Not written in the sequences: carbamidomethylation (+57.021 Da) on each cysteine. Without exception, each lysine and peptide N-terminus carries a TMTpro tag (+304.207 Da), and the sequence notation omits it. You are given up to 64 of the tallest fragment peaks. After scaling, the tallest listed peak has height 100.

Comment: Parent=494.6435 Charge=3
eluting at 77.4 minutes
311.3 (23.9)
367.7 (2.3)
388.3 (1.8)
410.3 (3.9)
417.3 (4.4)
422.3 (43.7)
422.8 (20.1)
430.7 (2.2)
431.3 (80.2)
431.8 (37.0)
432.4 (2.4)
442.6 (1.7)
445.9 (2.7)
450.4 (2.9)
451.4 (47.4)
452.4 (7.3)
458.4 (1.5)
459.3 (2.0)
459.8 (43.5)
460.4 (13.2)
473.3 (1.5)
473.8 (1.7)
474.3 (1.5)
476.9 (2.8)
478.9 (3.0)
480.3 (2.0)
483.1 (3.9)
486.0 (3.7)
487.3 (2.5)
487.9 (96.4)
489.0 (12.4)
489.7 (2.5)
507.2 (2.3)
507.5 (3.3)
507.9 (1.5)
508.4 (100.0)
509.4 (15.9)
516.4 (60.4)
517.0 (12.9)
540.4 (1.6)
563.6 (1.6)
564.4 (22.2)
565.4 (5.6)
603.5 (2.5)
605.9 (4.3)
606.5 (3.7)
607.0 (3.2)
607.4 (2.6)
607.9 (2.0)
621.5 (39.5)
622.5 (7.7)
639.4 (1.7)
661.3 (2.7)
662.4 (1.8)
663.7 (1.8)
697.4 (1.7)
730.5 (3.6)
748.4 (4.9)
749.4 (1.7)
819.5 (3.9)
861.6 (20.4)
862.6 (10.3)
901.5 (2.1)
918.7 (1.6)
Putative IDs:
1) SLNELGIK (confidence 50%)
Precursor neutral mass: 1480.909 Da
Fragment ions: 451.4 y1 | 564.4 y2 | 621.5 y3 | 311.3 y3++ | 367.7 y4++ | 748.4 b4 | 861.6 b5 | 431.3 b5++ | 459.8 b6++ | 516.4 b7++ | 730.5 b4-H2O | 422.3 b5-H2O++ | 901.5 b6-NH3 | 452.4 y1 iso1 | 565.4 y2 iso1 | 622.5 y3 iso1 | 749.4 b4 iso1 | 862.6 b5 iso1

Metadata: Source species: Homo sapiens. Conditions of this sample: material: cultured cells; extract: OOPS interface (RNA-bound proteins); mixed conditions: mesothelioma patient-derived cell lines 7T, 8T, 13T and healthy primary control cells. The peptides come from proteins digested with trypsin. Fragmentation by CID; spectra measured on Orbitrap Fusion Lumos. MS2 resolution: low (0.5 m/z tolerance).